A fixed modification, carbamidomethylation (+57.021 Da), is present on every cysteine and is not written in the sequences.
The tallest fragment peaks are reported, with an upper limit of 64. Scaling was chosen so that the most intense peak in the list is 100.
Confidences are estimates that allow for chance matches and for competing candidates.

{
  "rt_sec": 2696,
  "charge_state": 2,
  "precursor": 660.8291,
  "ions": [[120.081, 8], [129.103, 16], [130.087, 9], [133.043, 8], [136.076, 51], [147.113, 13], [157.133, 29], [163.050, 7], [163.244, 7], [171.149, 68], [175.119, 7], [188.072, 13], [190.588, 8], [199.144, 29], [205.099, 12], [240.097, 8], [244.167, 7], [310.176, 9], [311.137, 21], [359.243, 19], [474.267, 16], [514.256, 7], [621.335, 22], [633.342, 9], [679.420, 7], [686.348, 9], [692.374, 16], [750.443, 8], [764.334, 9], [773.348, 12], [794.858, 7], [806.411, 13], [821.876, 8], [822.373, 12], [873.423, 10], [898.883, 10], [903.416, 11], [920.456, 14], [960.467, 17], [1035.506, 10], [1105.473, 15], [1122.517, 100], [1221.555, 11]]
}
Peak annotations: {"120.081": "imm(F)", "171.149": "a2", "175.119": "y1", "199.144": "b2", "359.243": "y3", "474.267": "y4", "621.335": "y5", "692.374": "y6", "806.411": "y7", "920.456": "y8", "1122.517": "y10"}
Assignment: VVSDNNAFDIAR
ID confidence: confident
Runners-up: nothing close
PTMs: none; Chemical formula: C56H89N17O20; Monoisotopic mass: 1319.6470 Da; Intensity explained: 44%; Protein's organism: Aspergillus oryzae; Measured neutral mass: 1319.644 Da

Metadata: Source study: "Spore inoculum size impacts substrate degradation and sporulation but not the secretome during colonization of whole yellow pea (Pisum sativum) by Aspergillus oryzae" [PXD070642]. Species listed for the study: Lathyrus oleraceus and Aspergillus oryzae RIB40. Digested with trypsin. The experiment used Orbitrap Exploris 480 as its mass spectrometer.